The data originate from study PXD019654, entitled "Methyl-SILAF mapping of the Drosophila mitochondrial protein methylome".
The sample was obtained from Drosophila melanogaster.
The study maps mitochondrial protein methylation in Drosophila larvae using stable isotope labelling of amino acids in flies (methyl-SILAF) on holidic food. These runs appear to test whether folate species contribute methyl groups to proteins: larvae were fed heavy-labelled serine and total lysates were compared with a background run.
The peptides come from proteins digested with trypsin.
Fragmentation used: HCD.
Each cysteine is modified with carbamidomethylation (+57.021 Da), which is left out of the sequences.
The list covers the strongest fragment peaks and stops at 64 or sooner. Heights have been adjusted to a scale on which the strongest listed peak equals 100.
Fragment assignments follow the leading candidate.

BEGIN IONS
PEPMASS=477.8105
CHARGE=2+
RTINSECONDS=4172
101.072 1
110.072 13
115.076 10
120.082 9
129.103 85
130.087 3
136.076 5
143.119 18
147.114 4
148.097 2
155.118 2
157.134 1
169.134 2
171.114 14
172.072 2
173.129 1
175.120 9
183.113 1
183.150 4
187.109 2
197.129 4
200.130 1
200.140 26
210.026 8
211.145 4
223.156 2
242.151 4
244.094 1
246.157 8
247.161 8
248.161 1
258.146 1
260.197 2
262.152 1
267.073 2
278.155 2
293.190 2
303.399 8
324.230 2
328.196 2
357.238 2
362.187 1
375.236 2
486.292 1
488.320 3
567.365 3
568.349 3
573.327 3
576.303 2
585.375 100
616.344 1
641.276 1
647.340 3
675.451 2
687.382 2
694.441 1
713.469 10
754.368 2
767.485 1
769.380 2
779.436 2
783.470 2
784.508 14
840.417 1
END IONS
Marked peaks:
585.375  y5+
200.140  AK internal
143.119  a2+
784.508  y7+
171.114  b2+
713.469  y6+
175.120  y1+
183.150  PL-CO internal
211.145  PL internal
242.151  b3+
568.349  y5-NH3+
488.320  y4+
567.365  y5-H2O+
375.236  y3+
675.451  b7-H2O+
293.190  y5++
357.238  y6++
324.230  PLL internal
262.152  y2+
767.485  y7-NH3+
Best match: GLAKPLLSR (confidence 99%)
Formula: C43H79N13O11
Calculated mass: 953.6022 Da
Precursor error: +4.4 ppm
Cleavages seen: 7 of 8
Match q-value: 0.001
Observed mass: 953.606 Da